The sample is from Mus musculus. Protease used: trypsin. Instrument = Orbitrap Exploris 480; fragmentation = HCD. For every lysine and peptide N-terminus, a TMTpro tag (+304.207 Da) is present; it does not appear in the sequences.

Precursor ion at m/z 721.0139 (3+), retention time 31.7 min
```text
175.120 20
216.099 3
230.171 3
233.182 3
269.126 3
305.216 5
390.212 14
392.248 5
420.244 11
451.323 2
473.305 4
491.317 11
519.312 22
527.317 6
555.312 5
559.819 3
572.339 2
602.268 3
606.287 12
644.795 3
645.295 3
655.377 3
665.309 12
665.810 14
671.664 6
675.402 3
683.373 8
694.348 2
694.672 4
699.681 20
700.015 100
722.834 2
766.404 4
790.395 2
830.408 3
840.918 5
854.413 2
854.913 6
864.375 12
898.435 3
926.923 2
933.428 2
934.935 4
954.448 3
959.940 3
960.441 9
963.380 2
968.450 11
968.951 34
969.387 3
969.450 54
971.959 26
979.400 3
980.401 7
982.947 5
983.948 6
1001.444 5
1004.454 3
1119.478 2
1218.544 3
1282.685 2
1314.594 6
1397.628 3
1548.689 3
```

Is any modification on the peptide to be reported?
Yes. Modification entry: oxidation on M4.

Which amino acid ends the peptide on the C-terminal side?
R, that is, arginine.

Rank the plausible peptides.
SYQM(+15.99)PVRDEESESQR, very high, 99%

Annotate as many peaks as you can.
699.681 is prec-CH4SO 3+; 175.120 is y1; 390.212 is y3; 864.375 is y7; 606.287 is y5; 683.373 is b3; 527.317 is a2; 1314.594 is y11-NH3; 392.248 is b1; 555.312 is b2; 305.216 is whole tag; 766.404 is b4-CH4SO; 655.377 is a3; 979.400 is y8; 830.408 is b4

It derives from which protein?
Protein phosphatase 1 regulatory subunit 12C (Ppp1r12c, Q3UMT1), residues 532 to 546.

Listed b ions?
b1, b2, b3 and b4.

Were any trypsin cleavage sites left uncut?
The count is 1, after R7.